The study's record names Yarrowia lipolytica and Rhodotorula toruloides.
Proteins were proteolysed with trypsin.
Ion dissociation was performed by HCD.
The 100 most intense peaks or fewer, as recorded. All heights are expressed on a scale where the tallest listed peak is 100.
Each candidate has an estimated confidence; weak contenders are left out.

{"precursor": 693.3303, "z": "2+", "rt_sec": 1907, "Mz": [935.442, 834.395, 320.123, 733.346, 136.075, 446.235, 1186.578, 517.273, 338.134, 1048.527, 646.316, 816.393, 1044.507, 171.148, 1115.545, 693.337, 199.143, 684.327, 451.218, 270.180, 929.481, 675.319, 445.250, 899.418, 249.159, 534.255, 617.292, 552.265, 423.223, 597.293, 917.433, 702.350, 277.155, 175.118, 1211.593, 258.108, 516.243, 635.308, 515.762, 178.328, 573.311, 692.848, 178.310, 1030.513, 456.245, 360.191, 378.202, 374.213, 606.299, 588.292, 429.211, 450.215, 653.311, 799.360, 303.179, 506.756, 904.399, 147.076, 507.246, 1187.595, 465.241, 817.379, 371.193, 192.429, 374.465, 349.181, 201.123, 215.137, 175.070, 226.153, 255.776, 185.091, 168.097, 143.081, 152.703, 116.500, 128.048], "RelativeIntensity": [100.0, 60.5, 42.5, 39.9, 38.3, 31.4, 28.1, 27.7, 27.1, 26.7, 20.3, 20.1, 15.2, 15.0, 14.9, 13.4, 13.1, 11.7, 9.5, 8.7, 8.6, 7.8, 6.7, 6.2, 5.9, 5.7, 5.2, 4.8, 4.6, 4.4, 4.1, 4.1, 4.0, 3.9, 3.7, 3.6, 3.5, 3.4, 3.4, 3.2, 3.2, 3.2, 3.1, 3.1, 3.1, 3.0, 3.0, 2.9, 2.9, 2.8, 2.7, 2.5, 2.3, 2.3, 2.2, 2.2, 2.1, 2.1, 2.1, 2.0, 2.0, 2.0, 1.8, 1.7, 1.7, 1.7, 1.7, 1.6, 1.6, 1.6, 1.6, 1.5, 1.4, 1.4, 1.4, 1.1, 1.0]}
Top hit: SSYLTTSEAPSSR (prob. 99%)
Elemental formula: C57H92N16O24
Mass error: -0.7 ppm
Cleavages seen: 10 of 12
Measured neutral mass: 1384.646 Da
Residues whose order the peaks leave open: none
Explained peaks: 136.08 is imm. Y; 147.08 is a2; 175.07 is b2; 175.12 is y1; 185.09 is int PS; 215.14 is int LT; 249.16 is int YL-CO; 277.16 is int YL; 320.12 is b3-H2O; 338.13 is b3; 349.18 is y3; 360.19 is int YLT-H2O; 378.20 is int YLT; 423.22 is a4; 429.21 is y4-NH3; 446.24 is y4; 451.22 is b4; 515.76 is y10-H2O^2+; 517.27 is y5; 534.26 is b5-H2O; 552.27 is b5; 597.29 is y11-H2O^2+; 606.30 is y11^2+; 635.31 is b6-H2O; 646.32 is y6; 653.31 is b6; 684.33 is parent-H2O^2+; 733.35 is y7; 834.40 is y8; 917.43 is y9-H2O; 935.44 is y9; 1030.51 is y10-H2O; 1048.53 is y10; 1211.59 is y11